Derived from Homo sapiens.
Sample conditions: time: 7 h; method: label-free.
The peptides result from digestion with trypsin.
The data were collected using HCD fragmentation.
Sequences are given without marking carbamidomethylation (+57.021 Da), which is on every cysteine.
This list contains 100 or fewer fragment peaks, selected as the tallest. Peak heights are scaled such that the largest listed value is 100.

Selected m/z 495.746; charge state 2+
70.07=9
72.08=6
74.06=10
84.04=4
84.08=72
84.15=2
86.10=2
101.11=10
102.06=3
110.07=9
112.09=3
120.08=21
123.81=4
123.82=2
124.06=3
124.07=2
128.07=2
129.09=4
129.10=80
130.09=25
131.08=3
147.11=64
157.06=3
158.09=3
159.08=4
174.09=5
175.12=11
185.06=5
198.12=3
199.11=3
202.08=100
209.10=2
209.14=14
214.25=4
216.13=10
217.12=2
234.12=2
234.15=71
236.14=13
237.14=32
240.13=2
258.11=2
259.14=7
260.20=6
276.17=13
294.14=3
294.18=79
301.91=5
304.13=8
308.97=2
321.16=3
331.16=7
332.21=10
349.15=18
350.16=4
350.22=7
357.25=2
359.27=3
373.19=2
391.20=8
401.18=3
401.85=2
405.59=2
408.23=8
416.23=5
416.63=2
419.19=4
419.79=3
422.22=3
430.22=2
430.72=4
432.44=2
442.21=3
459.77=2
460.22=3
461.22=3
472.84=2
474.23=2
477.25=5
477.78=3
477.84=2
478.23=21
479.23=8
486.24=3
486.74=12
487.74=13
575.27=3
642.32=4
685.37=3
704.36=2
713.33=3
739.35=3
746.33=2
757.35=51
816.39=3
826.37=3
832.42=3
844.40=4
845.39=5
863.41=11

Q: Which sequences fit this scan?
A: TGTRPEDSK, 98%

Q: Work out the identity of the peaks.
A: P immonium 70.07, a1 74.06, E-18 immonium 84.04, K-17 immonium 84.08, K immonium 101.11, E immonium 102.06, R-17 immonium 112.09, y1-18 129.10, y1-17 130.09, a2 131.08, y1 147.11, b2 159.08, y2-18 216.13, y2-17 217.12, y2 234.15, y3-18 331.16, b4 416.23, prec-18^2 486.74, y5 575.27, b6 642.32, b7-18 739.35, b7 757.35, a8 816.39, b8-18 826.37, y7 832.42, b8 844.40, b8+i 845.39

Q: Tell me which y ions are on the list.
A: y1, y2, y5 and y7.

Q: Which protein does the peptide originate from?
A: Nucleoporin p58/p45 (NUP58, Q9BVL2), residues 232 to 240.